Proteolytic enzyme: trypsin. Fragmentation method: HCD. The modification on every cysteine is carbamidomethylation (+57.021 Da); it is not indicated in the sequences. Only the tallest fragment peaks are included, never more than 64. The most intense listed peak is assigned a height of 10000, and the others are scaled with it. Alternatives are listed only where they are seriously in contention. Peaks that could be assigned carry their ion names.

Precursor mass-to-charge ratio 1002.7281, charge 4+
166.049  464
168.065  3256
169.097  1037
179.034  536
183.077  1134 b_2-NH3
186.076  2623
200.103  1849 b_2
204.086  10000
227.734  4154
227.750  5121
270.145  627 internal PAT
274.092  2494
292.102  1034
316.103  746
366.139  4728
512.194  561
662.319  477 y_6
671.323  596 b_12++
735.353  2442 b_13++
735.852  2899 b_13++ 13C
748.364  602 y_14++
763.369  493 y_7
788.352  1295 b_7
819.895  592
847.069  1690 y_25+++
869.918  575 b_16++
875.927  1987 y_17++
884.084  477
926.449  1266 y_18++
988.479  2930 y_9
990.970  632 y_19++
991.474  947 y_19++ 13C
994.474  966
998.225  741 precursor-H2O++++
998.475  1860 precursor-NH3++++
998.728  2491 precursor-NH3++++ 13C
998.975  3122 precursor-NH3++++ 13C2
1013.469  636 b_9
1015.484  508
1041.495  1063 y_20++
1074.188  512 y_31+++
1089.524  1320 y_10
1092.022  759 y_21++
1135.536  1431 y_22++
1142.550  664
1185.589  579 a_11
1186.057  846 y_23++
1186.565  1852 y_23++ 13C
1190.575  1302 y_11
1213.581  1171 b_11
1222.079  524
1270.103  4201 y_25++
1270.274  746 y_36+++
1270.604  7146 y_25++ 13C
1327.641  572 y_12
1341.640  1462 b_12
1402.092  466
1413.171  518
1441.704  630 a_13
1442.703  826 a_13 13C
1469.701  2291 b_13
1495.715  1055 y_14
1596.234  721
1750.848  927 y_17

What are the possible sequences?
1) AQSEESRPQSLQQPATSTTETPASPAHTTPQTQNTSGR (99%)

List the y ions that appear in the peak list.
y6, y7, y9, y10, y11, y12, y14, y17, y18, y19, y20, y21, y22, y23, y25, y31 and y36.